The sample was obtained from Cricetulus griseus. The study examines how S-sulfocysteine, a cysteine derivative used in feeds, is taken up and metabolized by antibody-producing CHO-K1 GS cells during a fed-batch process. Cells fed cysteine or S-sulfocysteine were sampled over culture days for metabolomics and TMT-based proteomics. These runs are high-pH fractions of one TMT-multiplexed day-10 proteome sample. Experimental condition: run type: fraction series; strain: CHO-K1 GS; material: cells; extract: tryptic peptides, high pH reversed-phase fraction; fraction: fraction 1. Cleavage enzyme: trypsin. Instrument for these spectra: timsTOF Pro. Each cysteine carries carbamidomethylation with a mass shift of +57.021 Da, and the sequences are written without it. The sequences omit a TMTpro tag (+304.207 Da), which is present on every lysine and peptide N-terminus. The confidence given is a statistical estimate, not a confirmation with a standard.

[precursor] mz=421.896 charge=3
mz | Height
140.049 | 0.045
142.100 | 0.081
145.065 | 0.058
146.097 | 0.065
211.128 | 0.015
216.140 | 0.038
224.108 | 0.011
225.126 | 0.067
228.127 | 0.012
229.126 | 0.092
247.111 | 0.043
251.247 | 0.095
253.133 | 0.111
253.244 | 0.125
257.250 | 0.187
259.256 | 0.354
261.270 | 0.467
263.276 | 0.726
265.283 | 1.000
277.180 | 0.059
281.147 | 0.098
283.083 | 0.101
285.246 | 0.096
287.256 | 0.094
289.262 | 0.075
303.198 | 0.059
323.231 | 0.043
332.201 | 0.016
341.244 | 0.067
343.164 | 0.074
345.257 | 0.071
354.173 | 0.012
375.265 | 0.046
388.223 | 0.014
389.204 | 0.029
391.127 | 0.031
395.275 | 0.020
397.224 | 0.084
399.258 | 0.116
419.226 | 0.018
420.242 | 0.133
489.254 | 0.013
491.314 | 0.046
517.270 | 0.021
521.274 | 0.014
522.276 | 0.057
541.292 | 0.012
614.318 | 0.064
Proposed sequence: DVMPEVNR - 0.90
Mods: only the fixed ones
Molecular formula: C47[13C]7H91N13[15N]2O17S
Explained intensity: 5%
Cleavages seen: 4 of 7
Observed mass: 1262.666 Da
Order not fixed by the main ion series: V2-M3, V6-R8
Explained peaks: y3+ at 388.223, b1+ at 420.242, a2+ at 491.314, y4+ at 517.270, y5+ at 614.318